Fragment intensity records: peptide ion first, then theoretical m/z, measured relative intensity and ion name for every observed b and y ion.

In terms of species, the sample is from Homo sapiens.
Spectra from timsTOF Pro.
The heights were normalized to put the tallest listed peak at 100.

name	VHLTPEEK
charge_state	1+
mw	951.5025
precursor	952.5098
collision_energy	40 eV
451.27,61 [b4+]
502.25,100 [y4+]
603.30,61 [y5+]
677.36,51 [b6+]
716.38,80 [y6+]
806.40,17 [b7+]

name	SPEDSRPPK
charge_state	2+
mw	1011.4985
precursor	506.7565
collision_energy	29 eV
341.22,67 [y3+]
516.19,70 [b5+]
584.35,58 [y5+]
699.38,61 [y6+]
769.35,66 [b7+]
828.42,100 [y7+]
866.40,33 [b8+]
925.47,31 [y8+]

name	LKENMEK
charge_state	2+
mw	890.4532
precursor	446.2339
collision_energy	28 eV
407.20,80 [y3+]
485.27,45 [b4+]
521.24,84 [y4+]
616.31,31 [b5+]
650.28,30 [y5+]
745.35,41 [b6+]
778.38,100 [y6+]